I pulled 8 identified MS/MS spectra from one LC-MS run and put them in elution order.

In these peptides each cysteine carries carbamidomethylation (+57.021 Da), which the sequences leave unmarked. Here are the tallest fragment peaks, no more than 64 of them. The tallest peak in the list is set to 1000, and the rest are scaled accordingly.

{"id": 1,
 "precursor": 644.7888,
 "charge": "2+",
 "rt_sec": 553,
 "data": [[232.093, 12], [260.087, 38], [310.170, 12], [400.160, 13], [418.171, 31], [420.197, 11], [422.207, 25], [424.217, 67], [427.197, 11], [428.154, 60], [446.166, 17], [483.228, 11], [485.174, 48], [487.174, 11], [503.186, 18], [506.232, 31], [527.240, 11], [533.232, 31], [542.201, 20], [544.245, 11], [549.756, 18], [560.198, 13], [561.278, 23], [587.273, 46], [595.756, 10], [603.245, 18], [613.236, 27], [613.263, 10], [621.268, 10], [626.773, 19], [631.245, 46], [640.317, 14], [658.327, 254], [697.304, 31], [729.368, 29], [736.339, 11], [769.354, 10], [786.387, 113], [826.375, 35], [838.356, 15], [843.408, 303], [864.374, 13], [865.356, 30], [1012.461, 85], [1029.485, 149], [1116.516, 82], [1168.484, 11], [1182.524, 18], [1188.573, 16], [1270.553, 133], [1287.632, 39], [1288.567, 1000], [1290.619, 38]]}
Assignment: DGSWGGAPHNYK
Probability correct: 99%
Modifications: none
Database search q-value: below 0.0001
Protein: Terpene cyclase/mutase family protein (Amuc_1124, B2UR65)
Observed mass: 1287.563 Da
Peak identities: 232.093 [a3], 260.087 [b3], 418.171 [a4], 420.197 [int APHN], 422.207 [y8(2+)], 424.217 [y3], 428.154 [b4-H2O], 446.166 [b4], 485.174 [b5-H2O], 503.186 [b5], 542.201 [b6-H2O], 544.245 [y4-NH3], 549.756 [y10-H2O(2+)], 561.278 [y4], 587.273 [y11(2+)], 613.236 [b7-H2O], 631.245 [b7], 658.327 [y5], 729.368 [y6], 769.354 [y7-NH3], 786.387 [y7], 826.375 [y8-NH3], 843.408 [y8], 865.356 [b9], 1012.461 [y9-NH3], 1029.485 [y9], 1116.516 [y10], 1288.567 [parent]

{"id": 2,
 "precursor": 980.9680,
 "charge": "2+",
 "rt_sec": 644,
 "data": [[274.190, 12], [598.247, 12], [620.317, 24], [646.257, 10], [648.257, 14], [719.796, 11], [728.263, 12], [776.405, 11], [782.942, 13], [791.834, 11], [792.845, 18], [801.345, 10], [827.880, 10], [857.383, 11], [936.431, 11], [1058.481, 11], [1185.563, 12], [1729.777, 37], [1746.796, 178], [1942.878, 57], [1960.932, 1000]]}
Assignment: TLPGNHGVSYNHCYITK
Probability correct: 90%
Modifications: only the fixed ones
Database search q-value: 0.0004
Protein: Alanine racemase (Amuc_1850, B2UN53)
Observed mass: 1959.921 Da
Peak identities: 620.317 [b6], 776.405 [b8], 791.834 [b14-H2O(2+)], 857.383 [b15(2+)], 1729.777 [y15-NH3], 1746.796 [y15], 1960.932 [parent]

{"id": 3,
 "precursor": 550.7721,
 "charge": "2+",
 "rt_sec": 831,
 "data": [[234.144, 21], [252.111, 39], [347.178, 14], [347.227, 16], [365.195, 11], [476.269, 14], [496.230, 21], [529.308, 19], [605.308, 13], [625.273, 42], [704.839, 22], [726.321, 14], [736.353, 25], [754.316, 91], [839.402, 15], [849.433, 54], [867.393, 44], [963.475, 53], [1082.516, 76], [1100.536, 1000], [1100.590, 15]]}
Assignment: HNLMEELSK
Probability correct: 99%
Modifications: none
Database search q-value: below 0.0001
Protein: Signal recognition particle-docking protein FtsY (Amuc_0425, B2UNF1)
Observed mass: 1099.530 Da
Peak identities: 234.144 [y2], 252.111 [b2], 347.178 [b3-H2O], 347.227 [y3], 365.195 [b3], 476.269 [y4], 496.230 [b4], 605.308 [y5], 625.273 [b5], 726.321 [a6], 736.353 [y6], 754.316 [b6], 839.402 [a7], 849.433 [y7], 867.393 [b7], 963.475 [y8], 1100.536 [parent]

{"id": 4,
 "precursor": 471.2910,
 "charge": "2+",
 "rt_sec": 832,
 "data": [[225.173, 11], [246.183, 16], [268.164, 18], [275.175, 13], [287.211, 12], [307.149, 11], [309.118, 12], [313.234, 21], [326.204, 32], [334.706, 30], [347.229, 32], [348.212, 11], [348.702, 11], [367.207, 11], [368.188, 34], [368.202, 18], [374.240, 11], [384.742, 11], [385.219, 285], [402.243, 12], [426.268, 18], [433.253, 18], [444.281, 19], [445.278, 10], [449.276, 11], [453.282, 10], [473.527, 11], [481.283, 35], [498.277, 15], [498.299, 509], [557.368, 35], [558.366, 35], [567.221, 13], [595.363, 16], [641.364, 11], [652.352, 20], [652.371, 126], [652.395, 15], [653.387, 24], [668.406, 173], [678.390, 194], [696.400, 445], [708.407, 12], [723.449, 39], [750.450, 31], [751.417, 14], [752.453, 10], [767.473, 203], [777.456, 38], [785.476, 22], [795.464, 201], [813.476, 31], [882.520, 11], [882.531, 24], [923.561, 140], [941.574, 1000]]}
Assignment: RLDLPTVK
Probability correct: 99%
Modifications: none
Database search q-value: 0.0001
Protein: Transcriptional regulator MraZ (mraZ, B2UPK9)
Observed mass: 940.567 Da
Peak identities: 246.183 [y2], 347.229 [y3], 348.702 [b6(2+)], 367.207 [b3-H2O], 368.188 [b3-NH3], 385.219 [b3], 426.268 [y4-H2O], 444.281 [y4], 481.283 [b4-NH3], 498.299 [b4], 557.368 [y5], 595.363 [b5], 668.406 [a6], 678.390 [b6-H2O], 696.400 [b6], 767.473 [y7-H2O], 777.456 [b7-H2O], 785.476 [y7], 795.464 [b7], 941.574 [parent]

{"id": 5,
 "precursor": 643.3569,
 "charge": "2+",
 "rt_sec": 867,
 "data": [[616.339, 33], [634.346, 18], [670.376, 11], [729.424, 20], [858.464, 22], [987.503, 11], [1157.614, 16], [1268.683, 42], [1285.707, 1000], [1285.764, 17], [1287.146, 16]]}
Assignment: KGLEEIAELQR
Probability correct: 90%
Modifications: none
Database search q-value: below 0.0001
Protein: Ribonuclease PH (rph, B2UNC2)
Observed mass: 1284.699 Da
Peak identities: 616.339 [y5], 634.346 [parent-H2O(2+)], 670.376 [b6], 729.424 [y6], 858.464 [y7], 987.503 [y8], 1157.614 [y10], 1285.707 [parent]

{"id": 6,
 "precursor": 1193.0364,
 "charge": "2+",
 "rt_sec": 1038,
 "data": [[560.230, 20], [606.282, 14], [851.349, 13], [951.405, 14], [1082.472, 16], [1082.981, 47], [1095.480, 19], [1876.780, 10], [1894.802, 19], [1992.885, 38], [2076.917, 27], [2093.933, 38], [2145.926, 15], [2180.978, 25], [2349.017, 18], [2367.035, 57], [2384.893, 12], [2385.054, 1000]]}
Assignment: QGSTADGHINNPELTEDNVTSW
Probability correct: 90%
Modifications: none
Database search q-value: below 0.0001
Protein: Prepilin-type N-terminal cleavage/methylation domain-containing protein (Amuc_0745, B2UQ46)
Observed mass: 2384.058 Da
Peak identities: 560.230 [b6], 606.282 [y5], 951.405 [y8], 1082.472 [b21-NH3(2+)], 1095.480 [b11], 1876.780 [b18-NH3], 1992.885 [b19], 2076.917 [b20-NH3], 2093.933 [b20], 2180.978 [b21], 2385.054 [parent]

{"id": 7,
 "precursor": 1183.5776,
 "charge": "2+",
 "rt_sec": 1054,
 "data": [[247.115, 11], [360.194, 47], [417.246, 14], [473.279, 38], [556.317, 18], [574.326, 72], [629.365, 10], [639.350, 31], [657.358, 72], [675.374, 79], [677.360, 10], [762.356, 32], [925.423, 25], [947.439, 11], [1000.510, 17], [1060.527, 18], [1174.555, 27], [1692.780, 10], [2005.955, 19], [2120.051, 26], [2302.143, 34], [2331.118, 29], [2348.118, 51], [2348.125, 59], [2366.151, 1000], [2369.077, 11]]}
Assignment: M(+15.99)VILTTPNNPTGSVYSEEELR
Probability correct: 90%
Modifications: oxidation on M1
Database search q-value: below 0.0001
Protein: Aminotransferase (Amuc_1589, B2ULM2)
Observed mass: 2365.141 Da
Peak identities: 360.194 [b3], 417.246 [y3], 473.279 [b4], 556.317 [b5-H2O], 574.326 [b5], 657.358 [b6-H2O], 675.374 [b6], 762.356 [y6], 925.423 [y7], 947.439 [y17(2+)], 1000.510 [b9], 1060.527 [y19(2+)], 2120.051 [y19], 2366.151 [parent]

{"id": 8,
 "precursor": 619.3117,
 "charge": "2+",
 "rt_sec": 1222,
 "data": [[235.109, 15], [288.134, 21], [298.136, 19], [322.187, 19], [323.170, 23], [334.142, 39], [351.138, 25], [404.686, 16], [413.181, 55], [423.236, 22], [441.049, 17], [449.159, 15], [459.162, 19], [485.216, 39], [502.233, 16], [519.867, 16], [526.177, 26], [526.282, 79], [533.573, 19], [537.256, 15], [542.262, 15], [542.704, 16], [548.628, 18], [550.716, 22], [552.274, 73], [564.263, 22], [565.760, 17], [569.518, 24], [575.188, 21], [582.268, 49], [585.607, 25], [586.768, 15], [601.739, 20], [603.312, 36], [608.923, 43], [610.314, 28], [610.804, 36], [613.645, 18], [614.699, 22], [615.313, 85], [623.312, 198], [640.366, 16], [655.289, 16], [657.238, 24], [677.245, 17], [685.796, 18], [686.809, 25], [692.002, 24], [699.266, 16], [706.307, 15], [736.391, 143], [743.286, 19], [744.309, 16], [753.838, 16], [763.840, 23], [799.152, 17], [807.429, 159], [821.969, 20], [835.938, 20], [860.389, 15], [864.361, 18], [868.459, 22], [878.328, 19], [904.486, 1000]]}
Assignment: EGFPAIAETFR
Probability correct: 99%
Modifications: none
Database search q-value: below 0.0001
Protein: Rubrerythrin (Amuc_2072, B2UPB0)
Observed mass: 1236.609 Da
Peak identities: 322.187 [y2], 334.142 [b3], 413.181 [b4-H2O], 423.236 [y3], 502.233 [b5], 526.282 [y9(2+)], 552.274 [y4], 610.314 [parent-H2O(2+)], 610.804 [parent-NH3(2+)], 615.313 [b6], 623.312 [y5], 736.391 [y6], 807.429 [y7], 904.486 [y8]

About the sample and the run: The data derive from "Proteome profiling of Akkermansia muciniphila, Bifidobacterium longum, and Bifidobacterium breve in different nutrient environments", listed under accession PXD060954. organism=Akkermansia muciniphila ATCC BAA-835. Experimental condition: strain: ATCC BAA-835; treatment: monoculture; medium: BHI base medium; material: cell pellet; time: 24 h. Proteins were digested with trypsin. The mass spectrometer was timsTOF Pro.